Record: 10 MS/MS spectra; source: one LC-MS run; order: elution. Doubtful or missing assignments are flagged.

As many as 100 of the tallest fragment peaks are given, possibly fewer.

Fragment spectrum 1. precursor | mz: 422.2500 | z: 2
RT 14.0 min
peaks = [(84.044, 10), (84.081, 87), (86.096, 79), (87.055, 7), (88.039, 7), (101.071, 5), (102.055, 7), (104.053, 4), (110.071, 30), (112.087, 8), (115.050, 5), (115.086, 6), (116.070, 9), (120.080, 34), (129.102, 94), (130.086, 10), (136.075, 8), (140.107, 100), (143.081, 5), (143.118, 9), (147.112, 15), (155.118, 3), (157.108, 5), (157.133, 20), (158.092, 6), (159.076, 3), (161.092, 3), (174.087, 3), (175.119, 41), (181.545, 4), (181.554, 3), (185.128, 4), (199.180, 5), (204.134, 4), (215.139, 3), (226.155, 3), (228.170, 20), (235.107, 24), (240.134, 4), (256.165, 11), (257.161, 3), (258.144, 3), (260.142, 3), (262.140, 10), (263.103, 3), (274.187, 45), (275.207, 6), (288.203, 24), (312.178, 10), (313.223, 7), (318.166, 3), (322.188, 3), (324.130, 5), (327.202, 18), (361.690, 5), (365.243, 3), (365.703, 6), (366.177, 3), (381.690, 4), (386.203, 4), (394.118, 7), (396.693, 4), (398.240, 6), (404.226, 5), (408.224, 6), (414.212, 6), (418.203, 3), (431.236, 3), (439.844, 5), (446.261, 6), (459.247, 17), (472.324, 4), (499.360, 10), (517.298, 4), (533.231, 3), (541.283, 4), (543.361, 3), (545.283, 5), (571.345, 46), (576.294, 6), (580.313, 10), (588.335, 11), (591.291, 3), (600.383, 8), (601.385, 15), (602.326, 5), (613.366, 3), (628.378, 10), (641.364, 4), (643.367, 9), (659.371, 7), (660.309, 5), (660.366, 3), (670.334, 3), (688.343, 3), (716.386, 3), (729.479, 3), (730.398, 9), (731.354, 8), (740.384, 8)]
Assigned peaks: y(1) at 147.112, y(2) at 262.140, y(3) at 446.261, y(4) at 517.298, y(5) at 588.335, y(6) at 659.371, b(2) at 256.165, b(3) at 327.202, b(4) at 398.240, y(1)-18 at 129.102, y(1)-17 at 130.086, y(6)-18 at 641.364, a(1) at 157.133, a(2) at 228.170, immonium K-17 at 84.081, immonium D at 88.039
Putative peptide: K(prop)AAAK(prop)DK - 0.40; anything else - 0.60

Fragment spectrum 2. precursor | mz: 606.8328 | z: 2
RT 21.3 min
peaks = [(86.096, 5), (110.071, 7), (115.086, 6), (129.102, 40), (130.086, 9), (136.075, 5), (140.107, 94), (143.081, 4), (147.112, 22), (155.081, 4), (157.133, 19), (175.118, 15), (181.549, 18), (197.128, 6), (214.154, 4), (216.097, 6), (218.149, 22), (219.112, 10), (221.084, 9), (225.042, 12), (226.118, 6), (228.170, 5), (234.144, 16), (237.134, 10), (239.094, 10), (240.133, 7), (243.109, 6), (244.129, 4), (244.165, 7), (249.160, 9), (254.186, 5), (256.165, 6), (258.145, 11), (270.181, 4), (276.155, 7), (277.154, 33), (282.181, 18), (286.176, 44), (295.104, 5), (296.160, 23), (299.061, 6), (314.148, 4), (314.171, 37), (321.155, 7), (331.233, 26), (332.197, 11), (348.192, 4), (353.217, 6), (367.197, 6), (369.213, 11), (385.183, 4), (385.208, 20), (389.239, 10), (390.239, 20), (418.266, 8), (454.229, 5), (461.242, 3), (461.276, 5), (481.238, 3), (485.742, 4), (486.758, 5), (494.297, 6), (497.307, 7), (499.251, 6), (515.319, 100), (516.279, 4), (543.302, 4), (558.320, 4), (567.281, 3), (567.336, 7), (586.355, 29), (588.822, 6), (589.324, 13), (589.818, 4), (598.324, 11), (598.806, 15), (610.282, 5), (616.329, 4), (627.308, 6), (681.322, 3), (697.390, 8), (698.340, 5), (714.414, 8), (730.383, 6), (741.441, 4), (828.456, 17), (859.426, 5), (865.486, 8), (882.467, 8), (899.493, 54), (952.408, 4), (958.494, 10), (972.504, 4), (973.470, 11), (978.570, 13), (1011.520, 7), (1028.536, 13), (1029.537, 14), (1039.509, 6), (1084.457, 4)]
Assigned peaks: y(1) at 147.112, y(2) at 234.144, y(3) at 418.266, y(4) at 515.319, y(5) at 586.355, y(6) at 714.414, y(7) at 828.456, y(8) at 899.493, y(9) at 1028.536, b(2) at 314.171, b(3) at 385.208, b(4) at 499.251, b(5) at 627.308, b(6) at 698.340, y(1)-18 at 129.102, y(1)-17 at 130.086, y(4)-18 at 497.307, y(6)-17 at 697.390, y(8)-17 at 882.467, b(2)-18 at 296.160, b(3)-18 at 367.197, b(4)-18 at 481.238, b(5)-17 at 610.282, b(6)-17 at 681.322, a(1) at 157.133, a(2) at 286.176, precursor-17^2+ at 598.324, int. NQ at 243.109, int. PK(prop)-28 at 254.186, int. PK(prop) at 282.181, int. ANQ at 314.148, int. APK(prop) at 353.217, int. PK(prop)S at 369.213, int. ANQA at 385.183, y(9) iso1 at 1029.537
Putative peptide: K(prop)EANQAPK(prop)SK - 0.85; (prop)-KEANQAPK(prop)SK - 0.05
The doubt is over which residue is modified.
Monoisotopic mass: 1211.6510 Da; Error: +0.0 ppm; Bonds covered: 9 of 9

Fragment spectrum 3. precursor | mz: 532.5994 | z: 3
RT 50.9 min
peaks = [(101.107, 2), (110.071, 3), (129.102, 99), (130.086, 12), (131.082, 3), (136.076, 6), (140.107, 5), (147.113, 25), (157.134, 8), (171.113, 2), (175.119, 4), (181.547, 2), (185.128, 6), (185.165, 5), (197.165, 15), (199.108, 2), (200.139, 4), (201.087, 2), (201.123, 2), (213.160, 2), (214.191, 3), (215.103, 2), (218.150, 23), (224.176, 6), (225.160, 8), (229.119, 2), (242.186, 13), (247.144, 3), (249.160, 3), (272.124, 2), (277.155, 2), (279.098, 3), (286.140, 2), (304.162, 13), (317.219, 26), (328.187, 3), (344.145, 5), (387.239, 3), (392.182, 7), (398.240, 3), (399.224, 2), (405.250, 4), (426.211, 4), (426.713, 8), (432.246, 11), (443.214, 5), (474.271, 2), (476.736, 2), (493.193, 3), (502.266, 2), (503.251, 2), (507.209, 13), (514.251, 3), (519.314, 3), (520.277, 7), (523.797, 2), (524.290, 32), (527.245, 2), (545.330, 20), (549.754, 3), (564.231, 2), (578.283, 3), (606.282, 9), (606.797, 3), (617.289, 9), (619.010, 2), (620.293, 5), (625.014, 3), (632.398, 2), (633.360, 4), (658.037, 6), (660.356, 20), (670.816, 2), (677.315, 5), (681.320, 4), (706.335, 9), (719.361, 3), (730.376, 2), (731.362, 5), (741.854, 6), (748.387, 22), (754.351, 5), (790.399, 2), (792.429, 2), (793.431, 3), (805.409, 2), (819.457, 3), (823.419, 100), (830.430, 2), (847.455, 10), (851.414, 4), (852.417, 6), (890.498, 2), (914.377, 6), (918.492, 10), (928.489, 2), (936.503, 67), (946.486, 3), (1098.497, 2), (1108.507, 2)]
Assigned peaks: y(1) at 175.119, y(2) at 304.162, y(5) at 617.289, y(6) at 754.351, y(7) at 914.377, y(8) at 1098.497, y(8)^2+ at 549.754, y(10)^2+ at 670.816, y(11)^2+ at 706.335, y(12)^2+ at 741.854, b(2) at 185.128, a(2) at 157.134, immonium H at 110.071
Putative peptide: IAAELK(prop)C(cam)HPTDER - 0.40; anything else - 0.60

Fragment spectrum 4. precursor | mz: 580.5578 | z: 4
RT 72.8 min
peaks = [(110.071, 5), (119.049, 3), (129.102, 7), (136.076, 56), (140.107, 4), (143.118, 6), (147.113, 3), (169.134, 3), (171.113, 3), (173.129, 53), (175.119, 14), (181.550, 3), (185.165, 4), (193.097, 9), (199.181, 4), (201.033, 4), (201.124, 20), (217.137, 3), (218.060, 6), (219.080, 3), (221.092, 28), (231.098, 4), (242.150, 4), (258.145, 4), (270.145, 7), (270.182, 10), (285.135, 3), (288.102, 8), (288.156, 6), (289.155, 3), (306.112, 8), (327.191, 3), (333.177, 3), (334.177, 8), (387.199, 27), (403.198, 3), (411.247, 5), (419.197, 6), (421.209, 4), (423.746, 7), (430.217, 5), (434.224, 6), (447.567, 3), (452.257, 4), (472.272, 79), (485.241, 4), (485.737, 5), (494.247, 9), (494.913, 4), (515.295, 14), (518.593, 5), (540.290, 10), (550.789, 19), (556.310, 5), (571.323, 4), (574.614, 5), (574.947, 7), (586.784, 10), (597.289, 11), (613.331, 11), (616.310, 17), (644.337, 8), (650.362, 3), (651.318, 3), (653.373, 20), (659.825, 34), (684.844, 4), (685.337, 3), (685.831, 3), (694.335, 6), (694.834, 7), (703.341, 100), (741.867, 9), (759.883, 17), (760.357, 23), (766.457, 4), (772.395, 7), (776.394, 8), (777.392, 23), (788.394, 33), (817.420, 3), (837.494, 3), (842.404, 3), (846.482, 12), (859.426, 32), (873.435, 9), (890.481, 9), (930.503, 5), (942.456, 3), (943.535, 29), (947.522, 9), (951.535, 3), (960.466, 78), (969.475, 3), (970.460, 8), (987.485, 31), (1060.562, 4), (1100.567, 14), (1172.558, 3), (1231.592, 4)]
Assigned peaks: y(1) at 175.119, y(3) at 411.247, y(4) at 540.290, y(5) at 653.373, y(5)^2+ at 327.191, y(6) at 766.457, y(7) at 837.494, y(8) at 951.535, b(2) at 285.135, b(9) at 1172.558, b(9)^2+ at 586.784, b(11)^2+ at 684.844, b(12)^2+ at 741.867, b(12)^3+ at 494.913, b(13)^2+ at 777.392, b(13)^3+ at 518.593, immonium H at 110.071
Putative peptide: HFVDSHHQK(prop)PVNAIIEHVR - 0.35; anything else - 0.65

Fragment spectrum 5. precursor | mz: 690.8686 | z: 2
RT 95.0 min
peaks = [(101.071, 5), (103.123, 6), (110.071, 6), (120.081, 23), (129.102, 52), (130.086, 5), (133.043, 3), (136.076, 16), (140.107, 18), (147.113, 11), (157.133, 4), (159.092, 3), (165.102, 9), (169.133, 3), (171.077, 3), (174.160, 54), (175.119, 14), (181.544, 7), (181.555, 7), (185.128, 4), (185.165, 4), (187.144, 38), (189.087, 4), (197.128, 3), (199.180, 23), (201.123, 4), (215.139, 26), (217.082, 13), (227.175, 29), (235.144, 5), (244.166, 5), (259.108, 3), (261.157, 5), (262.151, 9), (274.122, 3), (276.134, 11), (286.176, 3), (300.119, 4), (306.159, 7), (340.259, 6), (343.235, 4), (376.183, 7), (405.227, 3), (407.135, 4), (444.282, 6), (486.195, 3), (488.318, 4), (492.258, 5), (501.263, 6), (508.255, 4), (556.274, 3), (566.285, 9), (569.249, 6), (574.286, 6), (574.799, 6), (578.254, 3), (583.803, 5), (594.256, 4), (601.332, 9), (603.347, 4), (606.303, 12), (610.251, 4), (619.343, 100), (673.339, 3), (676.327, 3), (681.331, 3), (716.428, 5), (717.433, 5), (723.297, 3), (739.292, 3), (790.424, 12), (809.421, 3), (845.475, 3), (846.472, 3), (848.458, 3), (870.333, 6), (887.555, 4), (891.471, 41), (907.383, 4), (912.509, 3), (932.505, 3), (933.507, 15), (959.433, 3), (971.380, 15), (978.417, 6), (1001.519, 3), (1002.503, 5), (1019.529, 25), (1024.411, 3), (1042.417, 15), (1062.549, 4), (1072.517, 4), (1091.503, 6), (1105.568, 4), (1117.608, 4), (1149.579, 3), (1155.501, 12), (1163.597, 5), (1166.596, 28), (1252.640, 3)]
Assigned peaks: y(1) at 175.119, y(2) at 306.159, y(3) at 405.227, y(4) at 492.258, y(5) at 606.303, y(6) at 790.424, y(7) at 891.471, y(8) at 1019.529, y(9) at 1166.596, y(9)^2+ at 583.803, b(2) at 215.139, y(8)-18 at 1001.519, y(8)-17 at 1002.503, y(8)-18^2+ at 501.263, y(9)-17 at 1149.579, y(9)-18^2+ at 574.799, b(2)-18 at 197.128, b(5)-17 at 574.286, a(2) at 187.144, immonium Q at 101.071, immonium F at 120.081
Putative peptide: TLFQTK(prop)NSVMR - 0.90
Monoisotopic mass: 1379.7231 Da; Error: -0.3 ppm; Bonds covered: 9 of 10

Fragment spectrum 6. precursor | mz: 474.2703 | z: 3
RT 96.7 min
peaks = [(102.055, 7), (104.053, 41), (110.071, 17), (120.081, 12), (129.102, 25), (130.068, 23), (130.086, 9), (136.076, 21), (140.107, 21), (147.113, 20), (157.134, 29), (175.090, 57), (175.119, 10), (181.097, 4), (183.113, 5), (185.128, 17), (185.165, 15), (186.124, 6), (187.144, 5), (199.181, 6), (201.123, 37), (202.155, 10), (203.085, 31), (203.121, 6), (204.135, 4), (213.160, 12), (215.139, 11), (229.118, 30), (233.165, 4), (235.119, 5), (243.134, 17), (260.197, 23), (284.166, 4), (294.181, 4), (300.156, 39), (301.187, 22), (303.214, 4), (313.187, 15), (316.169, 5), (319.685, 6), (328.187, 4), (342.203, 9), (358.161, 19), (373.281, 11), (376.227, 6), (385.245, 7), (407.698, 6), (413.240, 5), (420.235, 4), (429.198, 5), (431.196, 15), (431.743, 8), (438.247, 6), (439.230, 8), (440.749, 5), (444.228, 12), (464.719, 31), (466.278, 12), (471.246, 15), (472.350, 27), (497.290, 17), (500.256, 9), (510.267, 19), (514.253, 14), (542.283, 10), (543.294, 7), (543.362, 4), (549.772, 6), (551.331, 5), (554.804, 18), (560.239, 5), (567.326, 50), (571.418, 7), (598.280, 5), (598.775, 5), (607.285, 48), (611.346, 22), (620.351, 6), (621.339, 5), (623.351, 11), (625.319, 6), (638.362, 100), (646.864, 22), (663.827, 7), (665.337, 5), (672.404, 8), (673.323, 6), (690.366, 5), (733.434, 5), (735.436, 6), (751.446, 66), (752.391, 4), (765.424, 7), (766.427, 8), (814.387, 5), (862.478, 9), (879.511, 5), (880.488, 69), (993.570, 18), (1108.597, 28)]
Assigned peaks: y(1) at 147.113, y(2) at 204.135, y(3) at 301.187, y(4) at 438.247, y(5) at 551.331, y(7) at 765.424, b(2) at 313.187, b(3) at 444.228, b(4) at 543.294, y(1)-18 at 129.102, y(1)-17 at 130.086, y(2)-18 at 186.124, y(4)-18 at 420.235, b(5)-18^2+ at 319.685, a(1) at 157.134, int. VID at 328.187, immonium M at 104.053, immonium H at 110.071
Putative peptide: K(prop)QMVIDVLHPGK - 0.75; anything else - 0.25

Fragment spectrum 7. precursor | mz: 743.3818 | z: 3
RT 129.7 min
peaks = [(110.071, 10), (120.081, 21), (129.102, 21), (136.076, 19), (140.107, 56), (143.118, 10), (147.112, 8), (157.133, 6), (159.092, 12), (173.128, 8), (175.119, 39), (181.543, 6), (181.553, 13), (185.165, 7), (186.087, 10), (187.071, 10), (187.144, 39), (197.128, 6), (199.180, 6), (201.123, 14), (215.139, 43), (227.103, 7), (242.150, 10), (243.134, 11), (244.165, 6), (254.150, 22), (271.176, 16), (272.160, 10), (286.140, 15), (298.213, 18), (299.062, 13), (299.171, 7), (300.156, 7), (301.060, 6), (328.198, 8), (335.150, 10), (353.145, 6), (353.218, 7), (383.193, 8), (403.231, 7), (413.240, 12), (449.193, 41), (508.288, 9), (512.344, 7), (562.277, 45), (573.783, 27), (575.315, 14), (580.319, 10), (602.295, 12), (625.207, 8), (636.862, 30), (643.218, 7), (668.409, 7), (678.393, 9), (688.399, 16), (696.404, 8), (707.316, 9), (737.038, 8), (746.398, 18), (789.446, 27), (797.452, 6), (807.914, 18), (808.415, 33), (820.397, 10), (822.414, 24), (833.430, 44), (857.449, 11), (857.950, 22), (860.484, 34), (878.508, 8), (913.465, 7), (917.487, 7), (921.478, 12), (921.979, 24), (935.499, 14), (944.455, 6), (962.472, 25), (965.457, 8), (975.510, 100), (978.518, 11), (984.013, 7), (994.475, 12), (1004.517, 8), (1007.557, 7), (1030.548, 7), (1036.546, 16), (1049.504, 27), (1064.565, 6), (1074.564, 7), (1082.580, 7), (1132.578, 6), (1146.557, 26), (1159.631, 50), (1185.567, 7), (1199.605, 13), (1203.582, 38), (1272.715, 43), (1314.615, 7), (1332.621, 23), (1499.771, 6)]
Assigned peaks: y(1) at 175.119, y(2) at 335.150, y(3) at 449.193, y(4) at 562.277, y(5) at 746.398, y(6) at 833.430, y(7) at 962.472, y(8) at 1049.504, y(9) at 1146.557, y(9)^2+ at 573.783, y(10) at 1203.582, y(10)^2+ at 602.295, y(11) at 1332.621, b(3) at 186.087, b(4) at 299.171, b(9) at 696.404, b(10) at 797.452, b(13) at 1082.580, y(7)-18 at 944.455, y(10)-18 at 1185.567, y(11)-18 at 1314.615, b(7)-18 at 508.288, b(9)-18 at 678.393, b(11)-18 at 878.508, b(12)-18 at 1007.557, b(13)-18 at 1064.565, a(4) at 271.176, a(9) at 668.409, int. AGI at 242.150, int. GIT-18 at 254.150, int. GIT at 272.160, int. VEG at 286.140, int. VEGP at 383.193
Putative peptide: GAGIGGLGITVEGPSESK(prop)INC(cam)R - 0.90
Monoisotopic mass: 2227.1267 Da; Error: -1.4 ppm; Bonds covered: 15 of 21

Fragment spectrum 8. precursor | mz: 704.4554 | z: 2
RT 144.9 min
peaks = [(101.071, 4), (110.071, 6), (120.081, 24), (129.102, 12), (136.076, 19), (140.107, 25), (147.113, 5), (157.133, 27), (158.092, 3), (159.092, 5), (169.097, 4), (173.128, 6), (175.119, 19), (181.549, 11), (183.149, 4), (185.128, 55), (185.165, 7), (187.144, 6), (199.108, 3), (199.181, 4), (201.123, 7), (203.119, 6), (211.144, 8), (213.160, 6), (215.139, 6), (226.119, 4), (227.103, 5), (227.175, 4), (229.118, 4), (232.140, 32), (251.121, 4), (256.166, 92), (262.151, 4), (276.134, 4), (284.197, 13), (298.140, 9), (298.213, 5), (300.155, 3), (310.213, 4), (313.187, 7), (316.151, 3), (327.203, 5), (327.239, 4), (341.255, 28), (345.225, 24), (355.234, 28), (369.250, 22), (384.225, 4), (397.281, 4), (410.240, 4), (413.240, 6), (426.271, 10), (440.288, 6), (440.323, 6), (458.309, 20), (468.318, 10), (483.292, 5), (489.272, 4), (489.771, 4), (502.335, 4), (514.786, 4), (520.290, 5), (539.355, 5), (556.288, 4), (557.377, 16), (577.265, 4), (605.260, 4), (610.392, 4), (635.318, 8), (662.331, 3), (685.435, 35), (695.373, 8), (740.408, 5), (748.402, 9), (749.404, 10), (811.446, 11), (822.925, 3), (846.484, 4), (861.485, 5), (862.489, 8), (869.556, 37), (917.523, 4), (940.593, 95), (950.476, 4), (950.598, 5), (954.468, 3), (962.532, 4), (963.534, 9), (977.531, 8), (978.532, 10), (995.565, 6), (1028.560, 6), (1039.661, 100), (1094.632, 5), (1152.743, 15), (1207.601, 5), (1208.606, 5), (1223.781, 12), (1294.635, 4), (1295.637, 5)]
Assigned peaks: y(1) at 175.119, y(2) at 232.140, y(3) at 345.225, y(4) at 458.309, y(5) at 557.377, y(6) at 685.435, y(7) at 869.556, y(8) at 940.593, y(9) at 1039.661, y(10) at 1152.743, y(11) at 1223.781, b(2) at 185.128, b(3) at 256.166, b(4) at 369.250, b(5) at 468.318, b(6) at 539.355, b(8)^2+ at 426.271, b(9) at 950.598, y(1)-17 at 158.092, a(2) at 157.133, a(4) at 341.255, a(5) at 440.323, int. IV-28 at 185.165, int. LL-28 at 199.181, int. IV at 213.160, int. LL at 227.175, int. AIV at 284.197, int. K(prop)Q at 313.187, int. VAK(prop) at 355.234, int. AK(prop)Q at 384.225, int. VAK(prop)Q at 483.292, immonium Q at 101.071
Putative peptide: LAAIVAK(prop)QVLLGR - 0.90
Monoisotopic mass: 1406.8973 Da; Error: -0.8 ppm; Bonds covered: 11 of 12

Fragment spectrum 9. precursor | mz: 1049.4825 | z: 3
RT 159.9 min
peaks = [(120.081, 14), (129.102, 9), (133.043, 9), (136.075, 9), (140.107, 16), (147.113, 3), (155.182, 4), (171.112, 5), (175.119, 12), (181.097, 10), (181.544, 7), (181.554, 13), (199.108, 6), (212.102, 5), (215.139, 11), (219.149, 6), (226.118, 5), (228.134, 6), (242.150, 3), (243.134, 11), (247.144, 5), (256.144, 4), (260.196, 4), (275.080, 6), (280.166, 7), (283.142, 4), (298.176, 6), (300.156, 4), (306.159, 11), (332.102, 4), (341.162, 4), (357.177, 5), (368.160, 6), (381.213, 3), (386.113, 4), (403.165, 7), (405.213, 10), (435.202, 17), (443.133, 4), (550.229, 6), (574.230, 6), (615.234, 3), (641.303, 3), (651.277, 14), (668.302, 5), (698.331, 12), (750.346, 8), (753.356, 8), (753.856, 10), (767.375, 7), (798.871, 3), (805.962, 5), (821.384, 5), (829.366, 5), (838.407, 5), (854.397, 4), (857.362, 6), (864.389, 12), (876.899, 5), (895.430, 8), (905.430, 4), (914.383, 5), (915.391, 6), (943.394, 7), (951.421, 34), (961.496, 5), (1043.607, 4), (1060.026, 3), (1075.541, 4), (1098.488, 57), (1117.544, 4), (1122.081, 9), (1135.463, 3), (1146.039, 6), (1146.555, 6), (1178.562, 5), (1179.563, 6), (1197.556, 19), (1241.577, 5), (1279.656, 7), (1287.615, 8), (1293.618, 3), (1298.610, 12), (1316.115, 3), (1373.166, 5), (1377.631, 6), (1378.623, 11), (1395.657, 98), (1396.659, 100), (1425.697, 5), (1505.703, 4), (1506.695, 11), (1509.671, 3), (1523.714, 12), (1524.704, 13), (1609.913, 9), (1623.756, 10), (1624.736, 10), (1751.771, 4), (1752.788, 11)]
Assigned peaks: y(1) at 175.119, y(2) at 306.159, y(3) at 435.202, y(4) at 550.229, y(5) at 651.277, y(6) at 750.346, y(7) at 864.389, y(8) at 951.421, y(9) at 1098.488, y(10) at 1197.556, y(11) at 1298.610, y(12) at 1395.657, y(12)^2+ at 698.331, y(13) at 1523.714, b(2) at 243.134, b(3) at 403.165, b(6) at 574.230, b(8) at 857.362, b(9) at 914.383, b(16) at 1751.771, y(12)-17 at 1378.623, y(13)-18 at 1505.703, y(13)-17 at 1506.695, y(13)-18^2+ at 753.356, a(2) at 215.139, a(8) at 829.366, int. PT-28 at 171.112, int. PT-18 at 181.097, int. PT at 199.108, int. GGP at 212.102, int. FV-28 at 219.149, int. QP at 226.118, int. VQ at 228.134, int. FV at 247.144, int. C(cam)GG at 275.080, int. PTV-18 at 280.166, int. PTV at 298.176, int. C(cam)GGG at 332.102, int. GPW at 341.162, int. GYF at 368.160, int. PWGN(deam)KG at 641.303, immonium F at 120.081, immonium C(cam) at 133.043, immonium Y at 136.075, y(13)-18^2+ iso1 at 753.856, y(12) iso1 at 1396.659
Putative peptide: LEC(cam)GGGPWGN(deam)KGYFVQPTVFSNVTDEMR - 0.45; LEC(cam)GGGPWGNKGYFVQ(deam)PTVFSNVTDEMR - 0.35; anything else - 0.20
The doubt is over which residue is modified.

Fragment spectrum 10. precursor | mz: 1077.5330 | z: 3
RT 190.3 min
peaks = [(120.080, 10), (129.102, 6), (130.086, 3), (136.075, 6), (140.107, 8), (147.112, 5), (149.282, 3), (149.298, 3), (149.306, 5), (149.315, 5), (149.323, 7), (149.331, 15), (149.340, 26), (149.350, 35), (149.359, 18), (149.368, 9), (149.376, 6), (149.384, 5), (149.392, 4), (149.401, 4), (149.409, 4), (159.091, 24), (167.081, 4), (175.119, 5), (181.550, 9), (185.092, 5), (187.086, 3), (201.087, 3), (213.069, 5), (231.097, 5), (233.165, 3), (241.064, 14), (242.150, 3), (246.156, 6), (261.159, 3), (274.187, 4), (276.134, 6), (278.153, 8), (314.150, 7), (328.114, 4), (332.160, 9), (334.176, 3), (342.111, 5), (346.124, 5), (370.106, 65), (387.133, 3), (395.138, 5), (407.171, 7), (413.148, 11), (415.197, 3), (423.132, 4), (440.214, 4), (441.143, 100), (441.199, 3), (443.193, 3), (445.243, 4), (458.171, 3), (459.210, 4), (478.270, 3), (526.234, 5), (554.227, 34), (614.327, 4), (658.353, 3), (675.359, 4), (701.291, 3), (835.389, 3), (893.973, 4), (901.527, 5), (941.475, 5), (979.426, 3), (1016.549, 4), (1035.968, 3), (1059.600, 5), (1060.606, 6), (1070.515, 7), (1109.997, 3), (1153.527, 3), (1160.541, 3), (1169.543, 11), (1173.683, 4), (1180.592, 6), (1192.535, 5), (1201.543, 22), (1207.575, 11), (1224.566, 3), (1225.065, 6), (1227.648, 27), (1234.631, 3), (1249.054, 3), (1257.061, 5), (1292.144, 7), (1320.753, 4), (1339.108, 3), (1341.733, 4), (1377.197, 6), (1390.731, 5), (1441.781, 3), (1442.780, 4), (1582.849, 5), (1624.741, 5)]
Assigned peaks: y(1) at 175.119, y(6) at 675.359, y(8) at 901.527, y(9) at 1016.549, y(11) at 1227.648, y(11)^2+ at 614.327, y(13) at 1441.781, y(23)^2+ at 1234.631, y(24)^2+ at 1292.144, y(26)^2+ at 1377.197, b(3) at 407.171, immonium Y at 136.075, immonium W at 159.091, y(13) iso1 at 1442.780
Putative peptide: GYWAGLDASAQ(deam)TTSHELTIPNDLIGC(cam)IIGR - 0.65; anything else - 0.35

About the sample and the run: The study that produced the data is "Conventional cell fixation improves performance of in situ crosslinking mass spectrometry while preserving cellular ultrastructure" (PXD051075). Organisms in this study: Escherichia coli and Homo sapiens. Sample details: strain: A549; material: cells; treatment: 4% formaldehyde fixation; dose: 1 mM labeling reagent; time: 30 min labeling; medium: Ham's F-12K with 10% FBS. enzyme=trypsin. MS/MS on Orbitrap Eclipse, fragmentation by HCD.